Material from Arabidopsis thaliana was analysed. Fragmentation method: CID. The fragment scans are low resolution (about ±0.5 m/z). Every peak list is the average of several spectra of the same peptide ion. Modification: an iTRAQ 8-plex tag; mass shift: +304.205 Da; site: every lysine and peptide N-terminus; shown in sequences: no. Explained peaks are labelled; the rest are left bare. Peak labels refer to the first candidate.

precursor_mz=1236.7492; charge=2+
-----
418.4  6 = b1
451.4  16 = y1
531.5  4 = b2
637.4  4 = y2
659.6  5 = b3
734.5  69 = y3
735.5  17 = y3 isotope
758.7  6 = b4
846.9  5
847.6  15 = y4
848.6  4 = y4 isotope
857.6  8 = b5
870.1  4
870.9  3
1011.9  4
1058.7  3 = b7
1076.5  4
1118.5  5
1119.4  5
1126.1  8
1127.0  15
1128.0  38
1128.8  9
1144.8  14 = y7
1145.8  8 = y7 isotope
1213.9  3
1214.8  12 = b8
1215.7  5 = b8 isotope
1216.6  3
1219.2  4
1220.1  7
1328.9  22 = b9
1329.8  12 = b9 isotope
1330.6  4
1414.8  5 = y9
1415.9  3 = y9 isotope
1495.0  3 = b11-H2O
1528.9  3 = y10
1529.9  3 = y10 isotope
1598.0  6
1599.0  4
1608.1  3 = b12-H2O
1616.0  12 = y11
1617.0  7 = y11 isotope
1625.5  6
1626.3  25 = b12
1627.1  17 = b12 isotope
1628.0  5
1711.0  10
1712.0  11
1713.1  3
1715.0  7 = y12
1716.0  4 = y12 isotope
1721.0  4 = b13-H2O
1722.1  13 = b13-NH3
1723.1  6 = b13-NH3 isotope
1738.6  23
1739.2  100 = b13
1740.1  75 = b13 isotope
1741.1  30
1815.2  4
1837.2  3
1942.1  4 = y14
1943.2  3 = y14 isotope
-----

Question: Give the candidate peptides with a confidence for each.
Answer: IIQVVSNRNPSLLPWK, near certain

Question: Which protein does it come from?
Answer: Glyceraldehyde-3-phosphate dehydrogenase GAPA1, chloroplastic (GAPA1, P25856), residues 133 to 148.

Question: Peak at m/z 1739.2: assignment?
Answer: That's b13 at m/z 1739.2, in other words the first 13 residues (IIQVVSNRNPSLL), charge 1+.

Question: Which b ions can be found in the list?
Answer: b1, b2, b3, b4, b5, b7, b8, b9, b12 and b13.